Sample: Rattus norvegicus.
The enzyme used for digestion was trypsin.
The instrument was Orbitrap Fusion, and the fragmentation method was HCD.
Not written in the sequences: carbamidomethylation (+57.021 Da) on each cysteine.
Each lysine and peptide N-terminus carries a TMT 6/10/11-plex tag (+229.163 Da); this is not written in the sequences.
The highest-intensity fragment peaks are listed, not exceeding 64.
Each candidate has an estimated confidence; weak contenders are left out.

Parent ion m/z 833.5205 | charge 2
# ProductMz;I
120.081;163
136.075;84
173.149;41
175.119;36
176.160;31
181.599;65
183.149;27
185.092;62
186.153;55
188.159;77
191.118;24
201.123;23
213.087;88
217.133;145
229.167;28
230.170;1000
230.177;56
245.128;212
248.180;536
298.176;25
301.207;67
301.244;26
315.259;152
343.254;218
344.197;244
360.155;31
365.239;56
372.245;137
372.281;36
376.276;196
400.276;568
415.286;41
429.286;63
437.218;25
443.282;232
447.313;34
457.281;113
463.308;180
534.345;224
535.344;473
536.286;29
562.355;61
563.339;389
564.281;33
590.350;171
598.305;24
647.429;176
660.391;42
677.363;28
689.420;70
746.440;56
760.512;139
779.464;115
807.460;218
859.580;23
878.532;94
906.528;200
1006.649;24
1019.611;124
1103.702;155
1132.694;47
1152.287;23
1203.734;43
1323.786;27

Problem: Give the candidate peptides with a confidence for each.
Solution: LGYPFVIIASK
Conf.: 99%
Could also be: none

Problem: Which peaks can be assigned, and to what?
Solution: y1 = 376.276, y2 = 463.308, y3 = 534.345, y4 = 647.429, y5 = 760.512, y6 = 859.580, y7 = 1006.649, y8 = 1103.702, y10 = 1323.786, b1 = 343.254, b2 = 400.276, b3 = 563.339, b4 = 660.391, b5 = 807.460, b6 = 906.528, b7 = 1019.611, b8 = 1132.694, b9 = 1203.734, y5-NH3^2 = 372.245, a1 = 315.259, a2 = 372.281, a3 = 535.344, a5 = 779.464, a6 = 878.532, int. PF-CO = 217.133, int. PF = 245.128, int. PFV = 344.197, int. PFVI = 457.281, Imm-F = 120.081, Imm-Y = 136.075, tag ion = 230.170

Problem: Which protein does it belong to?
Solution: Probable proline--tRNA ligase, mitochondrial (Pars2, Q5M7W7), residues 428 to 438.

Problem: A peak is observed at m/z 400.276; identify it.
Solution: Peak m/z 400.276 -> b2: the first 2 residues (LG), charge 1+.

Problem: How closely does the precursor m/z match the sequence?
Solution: Referenced to the computed m/z of 833.5208, the error is -0.4 ppm.